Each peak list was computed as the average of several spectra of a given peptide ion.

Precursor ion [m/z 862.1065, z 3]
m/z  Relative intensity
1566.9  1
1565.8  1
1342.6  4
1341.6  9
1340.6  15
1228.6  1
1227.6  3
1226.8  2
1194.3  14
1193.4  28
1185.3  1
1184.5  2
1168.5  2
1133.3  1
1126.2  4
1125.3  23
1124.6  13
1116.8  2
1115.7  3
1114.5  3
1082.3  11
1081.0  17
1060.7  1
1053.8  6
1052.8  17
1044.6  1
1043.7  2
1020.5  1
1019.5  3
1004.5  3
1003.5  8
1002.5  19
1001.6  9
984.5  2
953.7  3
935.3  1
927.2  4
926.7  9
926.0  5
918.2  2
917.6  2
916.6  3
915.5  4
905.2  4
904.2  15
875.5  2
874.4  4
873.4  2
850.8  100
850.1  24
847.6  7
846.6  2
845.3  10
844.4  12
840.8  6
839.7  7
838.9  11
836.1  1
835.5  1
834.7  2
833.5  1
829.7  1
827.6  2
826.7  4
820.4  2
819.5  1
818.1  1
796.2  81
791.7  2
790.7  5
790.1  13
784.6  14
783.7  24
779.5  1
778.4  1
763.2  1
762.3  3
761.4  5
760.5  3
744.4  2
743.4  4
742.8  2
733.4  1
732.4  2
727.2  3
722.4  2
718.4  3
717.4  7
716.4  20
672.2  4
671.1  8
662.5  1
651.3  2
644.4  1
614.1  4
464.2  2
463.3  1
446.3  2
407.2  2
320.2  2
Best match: QAHSGPTVLQPKPEAQAQPQMQGR
Assignment confidence: 99%
Close rivals: none found
Mods: none
Chemical formula: C109H178N36O35S
Source protein: Protein bassoon (Bsn, O88778)
Protein positions: 3722-3745
Taxon: Rattus norvegicus
Fragment assignments: b4-NH3 (407.2), b5-NH3 (464.2), y6 (716.4), y6 M+1 (717.4), b8-H2O (760.5), b8-NH3 (761.4), b8-NH3 M+1 (762.3), y14++ (783.7), y22+++ (796.2), y15-NH3++ or y15-H2O++ (838.9), y7 (844.4), y15++ (847.6), b9-NH3 (874.4), b9-NH3 M+1 (875.5), y16++ (904.2), y8 (915.5), y8 M+1 (916.6), b18-H2O++ (926.0), y17++ (953.7), b10-H2O (1001.6), b10-NH3 (1002.5), b10-NH3 M+1 (1003.5), b10 (1019.5), b10 M+1 (1020.5), y19++ (1052.8), y20++ (1081.0), y10 (1114.5), y21++ (1124.6), y22++ (1193.4), b12-NH3 (1227.6), b12-NH3 M+1 (1228.6), y12 (1340.6)

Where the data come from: The sample was prepared from Rattus norvegicus. Fragmentation: CID. Fragment m/z values are accurate only to about 0.5.